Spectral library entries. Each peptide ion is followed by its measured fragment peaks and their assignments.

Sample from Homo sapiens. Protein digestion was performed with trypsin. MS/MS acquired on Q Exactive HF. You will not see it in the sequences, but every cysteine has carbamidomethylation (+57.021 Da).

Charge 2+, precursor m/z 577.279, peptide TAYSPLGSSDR
136.076|1.00 "immonium Y"
731.365|0.84 "y7"
129.102|0.52
981.456|0.45 "y9"
145.097|0.43 "a2"
818.392|0.39 "y8"
173.092|0.38 "b2"
175.119|0.30 "y1"
233.165|0.28
366.187|0.18 "y7^2"
120.081|0.17
251.103|0.17 "int. YS"
521.228|0.16 "y5"
110.071|0.15
305.975|0.14
634.318|0.12 "y6"
147.113|0.12
252.315|0.09
669.392|0.09
692.341|0.09
209.133|0.08
185.164|0.08
192.136|0.08
183.241|0.08
Probability: 0.99